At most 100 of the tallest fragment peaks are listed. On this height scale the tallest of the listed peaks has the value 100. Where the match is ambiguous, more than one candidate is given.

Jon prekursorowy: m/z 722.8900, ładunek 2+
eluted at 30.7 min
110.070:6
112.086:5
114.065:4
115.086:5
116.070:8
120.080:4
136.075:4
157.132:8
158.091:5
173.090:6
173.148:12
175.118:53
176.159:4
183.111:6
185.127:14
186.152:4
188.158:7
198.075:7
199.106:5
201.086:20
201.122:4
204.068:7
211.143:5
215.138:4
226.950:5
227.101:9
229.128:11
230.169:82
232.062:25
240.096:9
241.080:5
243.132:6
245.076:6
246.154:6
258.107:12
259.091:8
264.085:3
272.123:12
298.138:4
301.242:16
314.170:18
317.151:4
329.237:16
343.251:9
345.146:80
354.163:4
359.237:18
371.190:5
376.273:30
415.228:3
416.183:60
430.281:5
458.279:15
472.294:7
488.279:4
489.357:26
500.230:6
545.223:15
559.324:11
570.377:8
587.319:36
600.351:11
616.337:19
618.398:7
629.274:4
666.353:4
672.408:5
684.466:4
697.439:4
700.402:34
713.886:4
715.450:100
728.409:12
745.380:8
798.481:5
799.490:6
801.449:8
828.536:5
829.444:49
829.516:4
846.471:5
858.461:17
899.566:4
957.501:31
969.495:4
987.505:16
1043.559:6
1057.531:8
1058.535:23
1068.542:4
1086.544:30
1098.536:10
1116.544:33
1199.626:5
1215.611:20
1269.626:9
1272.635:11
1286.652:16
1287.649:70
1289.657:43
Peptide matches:
1) (tmt)-VEELEQELAR, 99%
Monoisotopic mass: 1443.7772 Da | Precursor mass error: -8.1 ppm | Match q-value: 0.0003 | Observed mass: 1443.765 Da
Peak annotations: 112.09 imm. R-NH3, 158.09 y1-NH3, 175.12 y1, 229.13 y2-NH3, 230.17 intact tag, 246.15 y2, 301.24 a1, 314.17 internal ELA, 329.24 b1, 359.24 y3, 371.19 internal LEQ, 430.28 a2, 458.28 b2, 488.28 y4, 500.23 internal ELEQ, 559.32 a3, 587.32 b3, 616.34 y5, 672.41 a4, 700.40 b4, 713.89 precursor-H2O²⁺, 745.38 y6, 801.45 a5, 829.44 b5, 858.46 y7, 957.50 b6, 969.50 y8-H2O, 987.51 y8, 1068.54 b7-H2O, 1086.54 b7, 1098.54 y9-H2O, 1116.54 y9, 1199.63 b8

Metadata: Protease for the digest: trypsin. Fragmentation method: HCD.